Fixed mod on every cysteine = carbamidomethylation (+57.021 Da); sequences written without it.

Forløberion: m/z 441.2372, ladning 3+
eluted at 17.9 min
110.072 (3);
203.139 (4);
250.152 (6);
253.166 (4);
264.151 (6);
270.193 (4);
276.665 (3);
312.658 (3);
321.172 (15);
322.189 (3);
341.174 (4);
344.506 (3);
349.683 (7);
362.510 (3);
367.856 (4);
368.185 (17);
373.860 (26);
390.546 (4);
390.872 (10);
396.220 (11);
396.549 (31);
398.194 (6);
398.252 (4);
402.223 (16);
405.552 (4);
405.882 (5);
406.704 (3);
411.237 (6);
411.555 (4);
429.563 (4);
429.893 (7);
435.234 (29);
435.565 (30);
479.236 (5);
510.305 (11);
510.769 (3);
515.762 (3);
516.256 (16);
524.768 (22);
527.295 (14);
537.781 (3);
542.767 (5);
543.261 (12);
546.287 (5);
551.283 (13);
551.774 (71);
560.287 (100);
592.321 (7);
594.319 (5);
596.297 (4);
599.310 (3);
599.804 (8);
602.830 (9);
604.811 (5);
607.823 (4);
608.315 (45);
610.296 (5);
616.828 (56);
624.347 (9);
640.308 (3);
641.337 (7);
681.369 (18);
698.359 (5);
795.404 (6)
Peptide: LRQENGNVHAIA, 0.99
Modifications: none
Error: -0.1 ppm
Intensity explained: 70%
Bond coverage: 11 of 11
Observed mass: 1320.690 Da
Residues whose order the peaks leave open: none
Marked peaks: b10++ at 560.287 | b10-NH3++ at 551.774 | b11++ at 616.828 | b11-NH3++ at 608.315 | parent-NH3+++ at 435.565 | parent-H2O+++ at 435.234 | b9++ at 524.768 | y7 at 681.369 | b9-NH3++ at 516.256 | b5++ at 321.172 | b4 at 527.295 | b10-H2O++ at 551.283 | y5 at 510.305 | y6 at 624.347 | b6++ at 349.683 | b5 at 641.337 | y4 at 411.237 | b7-NH3++ at 398.194 | b4++ at 264.151 | y8 at 795.404 | b6 at 698.359 | y11++ at 604.811 | y2 at 203.139 | b3 at 398.252 | b6-NH3++ at 341.174 | b2 at 270.193 | b2-NH3 at 253.166 | b11-H2O++ at 607.823 | y11-NH3++ at 596.297 | b9-H2O++ at 515.762 | b5-NH3++ at 312.658 | b7++ at 406.704 | internal HAI at 322.189 | Imm-H at 110.072

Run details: Experimental condition: run type: standard. Fragmentation mode: HCD. Origin: chemical peptide synthesis.